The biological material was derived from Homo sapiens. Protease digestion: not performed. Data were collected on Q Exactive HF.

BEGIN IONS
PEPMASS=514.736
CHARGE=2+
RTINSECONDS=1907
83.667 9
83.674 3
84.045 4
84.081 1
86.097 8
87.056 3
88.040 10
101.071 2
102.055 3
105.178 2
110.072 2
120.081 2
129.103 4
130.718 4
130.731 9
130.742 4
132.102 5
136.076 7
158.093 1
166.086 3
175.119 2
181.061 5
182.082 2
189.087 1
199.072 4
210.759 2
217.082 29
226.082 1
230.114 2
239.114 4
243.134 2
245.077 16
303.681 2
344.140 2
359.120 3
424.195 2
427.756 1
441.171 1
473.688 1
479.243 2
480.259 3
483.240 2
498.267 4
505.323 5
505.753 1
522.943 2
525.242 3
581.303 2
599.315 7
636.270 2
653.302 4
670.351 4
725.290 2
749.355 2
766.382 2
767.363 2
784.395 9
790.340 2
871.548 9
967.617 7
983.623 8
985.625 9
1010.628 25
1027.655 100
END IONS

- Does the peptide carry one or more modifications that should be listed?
  Negative.

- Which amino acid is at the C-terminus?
  L/I = leucine or isoleucine.

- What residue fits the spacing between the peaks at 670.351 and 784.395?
  Difference 114.044, in line with asparagine (N) (residue mass 114.043).

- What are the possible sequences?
  1. DENATHTQL [99%]

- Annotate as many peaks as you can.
  84.045,immonium E-H2O
86.097,immonium L/I
87.056,immonium N
88.040,a1+
101.071,immonium Q
102.055,immonium E
110.072,immonium H
132.102,y1+
217.082,a2+
243.134,y2-NH3+
245.077,b2+
359.120,b3+
424.195,int NATH
480.259,y4-H2O+
498.267,y4+
581.303,y5-H2O+
599.315,y5+
670.351,y6+
766.382,y7-H2O+
767.363,y7-NH3+
784.395,y7+

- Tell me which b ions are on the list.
  b2 and b3.

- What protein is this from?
  E1A-binding protein p400 (EP400, Q96L91), residues 2452 to 2460.

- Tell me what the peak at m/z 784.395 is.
  m/z 784.395 is y7+: the last 7 residues (NATHTQL), charge 1+.

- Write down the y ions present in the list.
  y1, y4, y5, y6 and y7.